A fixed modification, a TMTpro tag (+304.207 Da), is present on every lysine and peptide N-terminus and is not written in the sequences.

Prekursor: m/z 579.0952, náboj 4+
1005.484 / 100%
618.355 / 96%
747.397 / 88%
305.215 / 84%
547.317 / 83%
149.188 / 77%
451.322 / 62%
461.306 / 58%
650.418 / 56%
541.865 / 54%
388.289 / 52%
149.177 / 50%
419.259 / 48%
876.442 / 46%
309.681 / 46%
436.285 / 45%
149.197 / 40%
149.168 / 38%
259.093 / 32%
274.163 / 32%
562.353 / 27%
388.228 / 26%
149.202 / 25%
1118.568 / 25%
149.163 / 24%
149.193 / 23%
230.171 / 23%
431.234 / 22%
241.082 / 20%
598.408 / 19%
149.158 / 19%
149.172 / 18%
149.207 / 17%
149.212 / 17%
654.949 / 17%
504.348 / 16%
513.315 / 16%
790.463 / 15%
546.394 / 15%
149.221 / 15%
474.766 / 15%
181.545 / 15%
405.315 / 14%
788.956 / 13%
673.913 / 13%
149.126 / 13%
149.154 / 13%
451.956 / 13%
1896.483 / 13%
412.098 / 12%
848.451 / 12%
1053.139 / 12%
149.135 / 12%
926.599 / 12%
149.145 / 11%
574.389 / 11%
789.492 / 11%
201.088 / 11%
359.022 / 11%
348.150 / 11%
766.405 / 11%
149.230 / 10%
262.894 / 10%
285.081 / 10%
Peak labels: b6 = 1005.484, b3 = 618.355, b4 = 747.397, whole tag = 305.215, b2 = 547.317, y1 = 451.322, y3 = 650.418, y4++ = 541.865, b1 = 419.259, b5 = 876.442, y2-NH3 = 562.353, b7 = 1118.568, y5++ = 598.408, y6++ = 654.949, a5 = 848.451
Candidates:
- NQAEEELIKAQK: 0.99
Modifications: only the fixed ones; Elemental formula: C83[13C]21H176N20[15N]6O31; Theoretical neutral mass: 2312.3521 Da; Matched intensity: 44%; Backbone bonds with an ion: 10 of 11; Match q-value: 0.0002; Source protein: Myc box-dependent-interacting protein 1 (Bin1, O08539); Protein's organism: Mus musculus

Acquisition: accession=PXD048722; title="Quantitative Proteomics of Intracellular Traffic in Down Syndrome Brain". Taxon: Mus musculus. Recorded for this sample: strain: Ts65Dn x B6C3F1 offspring; material: cerebral cortex synaptic fraction; extract: Triton-insoluble synaptic fraction. Protein cleavage by trypsin. Instrument = Orbitrap Fusion.